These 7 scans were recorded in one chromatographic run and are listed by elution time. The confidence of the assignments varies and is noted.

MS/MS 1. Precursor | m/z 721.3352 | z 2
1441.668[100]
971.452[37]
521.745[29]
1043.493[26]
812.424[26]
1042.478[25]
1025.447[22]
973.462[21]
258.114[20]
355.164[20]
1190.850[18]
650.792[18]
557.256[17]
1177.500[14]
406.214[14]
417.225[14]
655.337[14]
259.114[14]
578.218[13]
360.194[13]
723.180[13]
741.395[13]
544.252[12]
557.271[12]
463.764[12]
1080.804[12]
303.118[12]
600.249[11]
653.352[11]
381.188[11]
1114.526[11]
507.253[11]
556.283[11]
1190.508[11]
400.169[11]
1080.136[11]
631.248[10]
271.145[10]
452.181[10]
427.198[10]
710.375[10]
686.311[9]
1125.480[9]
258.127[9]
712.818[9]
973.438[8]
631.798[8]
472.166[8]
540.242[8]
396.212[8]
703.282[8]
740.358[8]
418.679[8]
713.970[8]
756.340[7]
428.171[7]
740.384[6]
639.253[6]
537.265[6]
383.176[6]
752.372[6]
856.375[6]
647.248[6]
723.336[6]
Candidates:
- AAGEAAC(+57.02)ASVHGANR, probability 99%
Formula: C56H92N22O21S
Cleavages seen: 8 of 14
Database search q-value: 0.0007
Species: Chlamydomonas reinhardtii
Stretches of unproven order: A1-E4, V10-H11, A13-R15
Fragment ions: 360.194 y3+ +ANR, 417.225 y4+ +G, 653.352 y6+ +VH, 740.384 y7+ +S, 406.214 y8++ +A, 971.452 y9+ +C(+57.02), 1042.478 y10+ +A, 521.745 y10++, 557.271 y11++ +A, 631.248 b7+, 1025.447 b11+, 712.818 precursor-NH3++, 1441.668 precursor+, 381.188 int SVHG

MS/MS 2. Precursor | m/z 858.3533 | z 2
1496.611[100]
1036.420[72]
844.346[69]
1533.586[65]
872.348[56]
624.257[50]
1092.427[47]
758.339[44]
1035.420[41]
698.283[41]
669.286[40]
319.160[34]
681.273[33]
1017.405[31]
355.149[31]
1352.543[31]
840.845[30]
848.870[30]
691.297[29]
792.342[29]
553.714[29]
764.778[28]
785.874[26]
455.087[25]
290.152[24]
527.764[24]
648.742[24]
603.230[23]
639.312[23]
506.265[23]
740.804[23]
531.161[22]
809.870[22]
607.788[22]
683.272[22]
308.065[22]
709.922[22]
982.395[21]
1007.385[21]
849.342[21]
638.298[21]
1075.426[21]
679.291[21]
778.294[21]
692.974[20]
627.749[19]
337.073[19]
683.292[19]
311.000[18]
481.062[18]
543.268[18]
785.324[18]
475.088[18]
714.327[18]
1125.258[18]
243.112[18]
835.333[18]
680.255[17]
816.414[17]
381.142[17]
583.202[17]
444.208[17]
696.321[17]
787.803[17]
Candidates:
- HGSGSGQSSSYGPYGSGSG, probability 90%
Formula: C69H98N22O30
Cleavages seen: 7 of 18
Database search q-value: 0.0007
Species: Homo sapiens
Stretches of unproven order: H1-S8, P13-Y14, G15-S16, G17-G19
Fragment ions: 624.257 y7+, 681.273 y8+ +G, 844.346 y9+ +Y, 698.283 b8+, 785.324 b9+ +S, 872.348 b10+ +S, 1035.420 b11+ +Y, 1092.427 b12+ +G, 1352.543 b14+ +PY, 1496.611 b16+ +GS, 1017.405 b11-H2O+, 1075.426 b12-NH3+, 849.342 precursor-H2O++

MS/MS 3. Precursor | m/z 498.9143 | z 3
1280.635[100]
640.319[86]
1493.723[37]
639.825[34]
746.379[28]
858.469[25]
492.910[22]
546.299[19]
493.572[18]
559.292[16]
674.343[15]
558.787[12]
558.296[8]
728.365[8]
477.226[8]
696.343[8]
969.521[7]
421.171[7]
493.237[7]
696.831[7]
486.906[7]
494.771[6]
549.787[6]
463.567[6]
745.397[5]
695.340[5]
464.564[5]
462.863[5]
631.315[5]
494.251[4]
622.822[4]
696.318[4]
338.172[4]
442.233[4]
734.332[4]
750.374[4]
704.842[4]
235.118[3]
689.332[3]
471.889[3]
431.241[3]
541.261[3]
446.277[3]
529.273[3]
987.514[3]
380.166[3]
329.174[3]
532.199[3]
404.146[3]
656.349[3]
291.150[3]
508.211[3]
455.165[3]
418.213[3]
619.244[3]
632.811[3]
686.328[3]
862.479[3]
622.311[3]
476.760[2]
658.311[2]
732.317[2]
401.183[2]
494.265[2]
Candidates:
- SQYEQLAEQN(+0.98)RK, probability 70%
- SQYEQLAEQ(+0.98)NRK, probability 25%
The fragments leave the site open.
Species: Homo sapiens
Fragment ions (top candidate): 546.299 y4+, 338.172 y5++ +E, 746.379 y6+ +A, 987.514 y8+ +QL, 494.265 y8++, 558.787 y9++ +E, 640.319 y10++ +Y, 529.273 y4-NH3+, 658.311 y5-NH3+, 329.174 y5-H2O++, 728.365 y6-H2O+, 969.521 y8-H2O+, 549.787 y9-H2O++, 631.315 y10-H2O++, 695.340 y11-H2O++, 619.244 b5-NH3+, 732.317 b6-NH3+, 492.910 precursor-H2O+++, 493.237 precursor-NH3+++, 421.171 int QYE, 442.233 int EQLA, 559.292 y9++ iso1

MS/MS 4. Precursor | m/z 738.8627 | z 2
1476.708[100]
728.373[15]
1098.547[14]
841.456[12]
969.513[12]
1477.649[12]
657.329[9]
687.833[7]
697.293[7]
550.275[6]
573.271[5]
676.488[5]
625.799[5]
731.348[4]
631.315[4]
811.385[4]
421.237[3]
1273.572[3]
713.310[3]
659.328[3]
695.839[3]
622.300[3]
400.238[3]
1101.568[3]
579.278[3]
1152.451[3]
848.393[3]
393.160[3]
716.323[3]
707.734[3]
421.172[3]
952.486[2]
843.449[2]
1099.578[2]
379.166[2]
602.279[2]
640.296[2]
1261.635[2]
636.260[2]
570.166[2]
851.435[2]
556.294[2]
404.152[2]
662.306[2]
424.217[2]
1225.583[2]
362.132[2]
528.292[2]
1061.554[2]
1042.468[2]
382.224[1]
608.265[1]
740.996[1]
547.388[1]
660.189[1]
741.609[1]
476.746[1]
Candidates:
- SQYEQLAEQN(-17.03)RK, probability 55%
- SQYEQLAEQ(-17.03)NRK, probability 15%
The fragments leave the site open.
Fragment ions (top candidate): 400.238 y3+ +N(-17.03)RK, 528.292 y4+ +Q, 657.329 y5+ +E, 728.373 y6+ +A, 841.456 y7+ +L, 421.237 y7++, 969.513 y8+ +Q, 1098.547 y9+ +E, 1261.635 y10+ +Y, 631.315 y10++, 379.166 b3+ +SQY, 636.260 b5+ +EQ, 382.224 y3-H2O+, 640.296 y5-NH3+, 952.486 y8-NH3+, 476.746 y8-NH3++, 622.300 y10-H2O++, 362.132 b3-NH3+, 731.348 b6-H2O+, 1476.708 precursor+, 421.172 int QYE

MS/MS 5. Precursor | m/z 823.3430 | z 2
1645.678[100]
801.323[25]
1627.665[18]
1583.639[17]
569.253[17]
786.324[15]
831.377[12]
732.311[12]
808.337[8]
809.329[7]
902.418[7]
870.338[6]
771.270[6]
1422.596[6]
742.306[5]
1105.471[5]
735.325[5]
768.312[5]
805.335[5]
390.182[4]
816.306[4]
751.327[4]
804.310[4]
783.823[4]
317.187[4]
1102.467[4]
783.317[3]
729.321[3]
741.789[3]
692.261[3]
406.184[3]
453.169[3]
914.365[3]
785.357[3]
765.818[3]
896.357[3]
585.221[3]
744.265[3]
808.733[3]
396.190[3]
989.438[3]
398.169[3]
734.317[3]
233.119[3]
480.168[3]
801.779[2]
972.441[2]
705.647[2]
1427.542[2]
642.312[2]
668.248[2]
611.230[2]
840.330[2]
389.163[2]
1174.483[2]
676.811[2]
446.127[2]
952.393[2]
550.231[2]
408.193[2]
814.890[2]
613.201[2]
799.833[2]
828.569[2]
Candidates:
- SLTSEDSAVYYC(+57.02)AR with an aluminium ion in place of three protons (+23.958 Da) (unlocalised), probability 40%
Fragment ions: 406.184 y3+ +C(+57.02)AR, 569.253 y4+ +Y, 732.311 y5+ +Y, 831.377 y6+ +V, 902.418 y7+ +A, 989.438 y8+ +S, 744.265 b7+, 914.365 b9+ +AV, 389.163 y3-NH3+, 1427.542 y12-H2O+, 896.357 b9-H2O+, 1645.678 precursor+

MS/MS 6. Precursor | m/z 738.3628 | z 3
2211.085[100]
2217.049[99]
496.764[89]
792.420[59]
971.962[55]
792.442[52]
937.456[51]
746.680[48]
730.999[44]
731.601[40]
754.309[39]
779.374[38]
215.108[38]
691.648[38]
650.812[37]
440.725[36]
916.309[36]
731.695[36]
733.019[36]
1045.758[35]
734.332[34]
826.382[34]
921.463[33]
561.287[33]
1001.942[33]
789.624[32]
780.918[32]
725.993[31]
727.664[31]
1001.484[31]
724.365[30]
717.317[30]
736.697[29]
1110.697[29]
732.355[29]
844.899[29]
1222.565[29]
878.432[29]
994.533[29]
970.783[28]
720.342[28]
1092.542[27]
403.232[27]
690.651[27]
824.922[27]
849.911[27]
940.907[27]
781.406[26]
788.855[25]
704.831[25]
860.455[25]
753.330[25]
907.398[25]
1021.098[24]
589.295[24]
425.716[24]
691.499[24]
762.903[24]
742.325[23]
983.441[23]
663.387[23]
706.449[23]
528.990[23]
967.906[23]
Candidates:
- LGEHNIDVLEGN(+0.98)EQ(+0.98)FINAAK, probability 30%
- LGEHNIDVLEGNEQ(+0.98)FINAAK via the M+1 peak, probability 10%
Fragment ions (top candidate): 403.232 y4+, 663.387 y6+ +FI, 792.420 y7+ +Q(+0.98), 921.463 y8+ +E, 1222.565 y11+ +EGN(+0.98), 779.374 b7+, 878.432 b8+ +V, 589.295 b11++ +LEG, 732.355 precursor-H2O+++

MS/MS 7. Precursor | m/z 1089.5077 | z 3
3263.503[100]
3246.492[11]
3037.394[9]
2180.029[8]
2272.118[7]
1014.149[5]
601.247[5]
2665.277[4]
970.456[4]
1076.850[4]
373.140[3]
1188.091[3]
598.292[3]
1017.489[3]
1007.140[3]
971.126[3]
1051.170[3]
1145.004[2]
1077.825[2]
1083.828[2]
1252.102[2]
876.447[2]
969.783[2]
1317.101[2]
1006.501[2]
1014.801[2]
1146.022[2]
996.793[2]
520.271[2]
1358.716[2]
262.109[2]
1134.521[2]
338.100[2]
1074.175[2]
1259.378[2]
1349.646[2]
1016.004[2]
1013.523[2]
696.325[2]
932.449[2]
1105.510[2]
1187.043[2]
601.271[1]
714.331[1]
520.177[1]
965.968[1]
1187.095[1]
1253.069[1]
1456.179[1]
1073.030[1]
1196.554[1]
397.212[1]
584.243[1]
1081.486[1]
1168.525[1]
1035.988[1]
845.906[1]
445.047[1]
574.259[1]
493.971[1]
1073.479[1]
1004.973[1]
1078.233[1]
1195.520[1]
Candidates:
- DIENQ(+0.98)YETQITQIEHEVSSSGQEVQSSAK via the M+1 peak, probability 70%
Fragment ions: 520.271 y5+, 876.447 y8+ +QEV, 1016.004 y19++, 2272.118 y21+ +QI, 1187.095 y22++ +T, 2665.277 y24+ +YE, 3037.394 y27+ +ENQ(+0.98), 601.247 b5+, 1195.520 b21++, 1187.043 b21-NH3++

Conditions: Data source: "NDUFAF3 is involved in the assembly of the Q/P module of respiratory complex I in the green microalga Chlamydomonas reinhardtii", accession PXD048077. Sampled organism(s): Chlamydomonas reinhardtii. The study asks how mitochondrial complex I, including the ferredoxin bridge and carbonic anhydrase domain, is assembled in Chlamydomonas reinhardtii, focusing on the assembly factor NDUFAF3. Mitochondria from a strain with C-terminally 3xFLAG-tagged NDUFAF3 were used for anti-FLAG immunoprecipitations, compared with wild-type mitochondria. Protein G immunoprecipitations with or without TYKY antibodies were also run, and interacting proteins were identified by mass spectrometry. Proteins were digested with trypsin. Acquisition instrument: Q Exactive.